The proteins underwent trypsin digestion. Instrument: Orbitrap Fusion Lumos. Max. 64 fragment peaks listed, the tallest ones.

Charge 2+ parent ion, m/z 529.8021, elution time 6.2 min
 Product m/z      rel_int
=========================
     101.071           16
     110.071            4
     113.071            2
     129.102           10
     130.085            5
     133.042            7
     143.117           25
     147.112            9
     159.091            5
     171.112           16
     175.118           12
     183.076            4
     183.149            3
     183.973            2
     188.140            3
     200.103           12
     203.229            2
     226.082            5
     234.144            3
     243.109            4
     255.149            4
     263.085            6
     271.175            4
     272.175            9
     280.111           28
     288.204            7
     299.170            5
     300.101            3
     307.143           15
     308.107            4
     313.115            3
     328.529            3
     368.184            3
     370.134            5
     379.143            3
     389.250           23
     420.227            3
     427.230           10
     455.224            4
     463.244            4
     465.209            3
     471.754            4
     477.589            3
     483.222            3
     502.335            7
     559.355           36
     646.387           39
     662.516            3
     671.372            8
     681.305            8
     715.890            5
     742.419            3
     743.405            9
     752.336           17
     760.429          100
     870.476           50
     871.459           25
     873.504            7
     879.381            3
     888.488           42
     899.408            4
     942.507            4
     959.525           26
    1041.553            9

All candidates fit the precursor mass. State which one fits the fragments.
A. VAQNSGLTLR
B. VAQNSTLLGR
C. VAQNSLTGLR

Answer: A (VAQNSGLTLR).

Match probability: 0.99
Fragment annotation: 101.071 is Imm-Q, 143.117 is a2, 171.112 is b2, 175.118 is y1, 200.103 is int. AQ, 243.109 is int. QN, 271.175 is a3, 288.204 is y2, 299.170 is b3, 389.250 is y3, 471.754 is y9-NH3²⁺, 483.222 is b5-NH3, 502.335 is y4, 559.355 is y5, 646.387 is y6, 742.419 is y7-H2O, 743.405 is y7-NH3, 760.429 is y7, 870.476 is y8-H2O, 871.459 is y8-NH3, 888.488 is y8, 959.525 is y9